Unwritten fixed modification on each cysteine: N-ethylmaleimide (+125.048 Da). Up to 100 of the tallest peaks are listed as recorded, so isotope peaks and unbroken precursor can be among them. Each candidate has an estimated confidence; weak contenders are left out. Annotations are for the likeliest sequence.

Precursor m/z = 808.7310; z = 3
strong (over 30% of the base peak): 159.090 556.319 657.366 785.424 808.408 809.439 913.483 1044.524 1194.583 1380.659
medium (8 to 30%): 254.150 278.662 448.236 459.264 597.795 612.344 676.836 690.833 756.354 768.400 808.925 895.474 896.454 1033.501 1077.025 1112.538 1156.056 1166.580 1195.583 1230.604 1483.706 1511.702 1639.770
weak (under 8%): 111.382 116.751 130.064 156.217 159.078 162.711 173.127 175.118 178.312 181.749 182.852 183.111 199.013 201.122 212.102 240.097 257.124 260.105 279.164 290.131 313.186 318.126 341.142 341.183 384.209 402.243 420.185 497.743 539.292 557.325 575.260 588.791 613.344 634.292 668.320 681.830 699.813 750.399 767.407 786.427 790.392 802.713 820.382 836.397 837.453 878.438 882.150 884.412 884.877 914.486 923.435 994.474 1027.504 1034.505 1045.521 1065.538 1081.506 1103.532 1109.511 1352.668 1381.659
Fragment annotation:
175.118	y1
402.243	y4
459.264	y5
556.319	y6
278.662	y6^2+
657.366	y7
785.424	y8
913.483	y9
1044.524	y10
1230.604	y11
1033.501	y21^2+
1077.025	y22^2+
1112.538	y23^2+
1156.056	y24^2+
201.122	b2
612.344	b6
837.453	b9
1065.538	b13
1194.583	b14
597.795	b14^2+
1380.659	b15
690.833	b15^2+
1511.702	b16
756.354	b16^2+
1639.770	b17
820.382	b17^2+
884.412	b18^2+
539.292	y6-NH3
767.407	y8-H2O
768.400	y8-NH3
384.209	y8-H2O^2+
895.474	y9-H2O
896.454	y9-NH3
448.236	y9-H2O^2+
1027.504	y10-NH3
1103.532	y23-H2O^2+
183.111	b2-H2O
254.150	b3-H2O
341.183	b4-H2O
588.791	b14-H2O^2+
681.830	b15-H2O^2+
173.127	a2
1166.580	a14
1352.668	a15
1483.706	a16
159.078	internal-SA
212.102	internal-PGG
257.124	internal-QQ
260.105	internal-MQ
290.131	internal-WM-CO
318.126	internal-WM
159.090	imm(W)
279.164	y6^2+ isotope
557.325	y6 isotope
613.344	b6 isotope
786.427	y8 isotope
914.486	y9 isotope
1045.521	y10 isotope
1195.583	b14 isotope
1381.659	b15 isotope
Proposed sequence: LSASPRPGAGGGGEWMQQTPGGGLR [confident, 99%]
Modified residues: none; Calculated mass: 2423.1764 Da; Matched intensity: 76%; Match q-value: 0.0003; Measured neutral mass: 2423.171 Da; Residues the ladder does not order: P5-R6, P7-A9, G22-L24

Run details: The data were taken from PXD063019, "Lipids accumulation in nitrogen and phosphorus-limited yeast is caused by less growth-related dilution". The study's record names Yarrowia lipolytica and Rhodotorula toruloides. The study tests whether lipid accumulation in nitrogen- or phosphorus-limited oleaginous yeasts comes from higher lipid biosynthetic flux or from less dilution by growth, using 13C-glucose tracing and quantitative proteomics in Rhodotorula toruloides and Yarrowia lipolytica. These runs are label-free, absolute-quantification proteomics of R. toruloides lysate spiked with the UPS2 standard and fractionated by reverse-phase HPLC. Sample details: strain: IFO0880; material: cells; method: label-free data-dependent acquisition, Orbitrap Fusion Lumos. Protease: trypsin. The spectra were recorded with HCD fragmentation.